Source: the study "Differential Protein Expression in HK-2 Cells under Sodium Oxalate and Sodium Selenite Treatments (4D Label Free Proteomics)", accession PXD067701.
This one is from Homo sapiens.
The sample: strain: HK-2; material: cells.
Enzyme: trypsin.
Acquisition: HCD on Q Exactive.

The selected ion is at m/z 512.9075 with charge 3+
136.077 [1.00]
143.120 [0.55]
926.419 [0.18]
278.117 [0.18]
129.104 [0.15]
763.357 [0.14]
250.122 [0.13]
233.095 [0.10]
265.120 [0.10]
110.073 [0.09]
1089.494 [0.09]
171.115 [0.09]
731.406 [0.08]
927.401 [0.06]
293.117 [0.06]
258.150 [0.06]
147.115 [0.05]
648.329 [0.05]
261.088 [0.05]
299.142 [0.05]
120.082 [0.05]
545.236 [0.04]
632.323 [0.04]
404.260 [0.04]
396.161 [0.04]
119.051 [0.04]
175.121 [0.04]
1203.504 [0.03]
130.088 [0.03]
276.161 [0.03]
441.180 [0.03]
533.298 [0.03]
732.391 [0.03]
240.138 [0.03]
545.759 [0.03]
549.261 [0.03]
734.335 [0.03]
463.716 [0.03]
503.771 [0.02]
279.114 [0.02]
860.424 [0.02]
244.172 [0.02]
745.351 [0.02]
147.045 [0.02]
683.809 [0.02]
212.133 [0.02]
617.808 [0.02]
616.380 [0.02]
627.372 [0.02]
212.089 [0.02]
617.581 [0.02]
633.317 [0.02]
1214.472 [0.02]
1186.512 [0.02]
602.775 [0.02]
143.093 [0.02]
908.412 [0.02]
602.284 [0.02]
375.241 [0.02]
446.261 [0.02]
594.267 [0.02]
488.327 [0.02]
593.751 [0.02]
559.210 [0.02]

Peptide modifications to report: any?
None to report.

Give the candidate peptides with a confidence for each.
GLYNYYDDEKEK
Certainty: almost certain, 99%
Close rivals: nothing close

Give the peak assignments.
imm. Y at 136.077, a2+ at 143.120, y7+ at 926.419, int YN at 278.117, y1-H2O+ at 129.104, y6+ at 763.357, int YN-CO at 250.122, y8+ at 1089.494, b2+ at 171.115, y2-H2O+ at 258.150, y1+ at 147.115, y5+ at 648.329, y8++ at 545.236, y3+ at 404.260, y1-NH3+ at 130.088, y2+ at 276.161, int YNY at 441.180, y4+ at 533.298, y7++ at 463.716, y6-H2O+ at 745.351, y10++ at 683.809, y9-NH3+ at 1186.512, y7-H2O+ at 908.412, b5-NH3+ at 594.267, y9-NH3++ at 593.751

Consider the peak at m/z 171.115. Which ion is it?
The peak at m/z 171.115 is b2+: the first 2 residues (GL), charge 1+.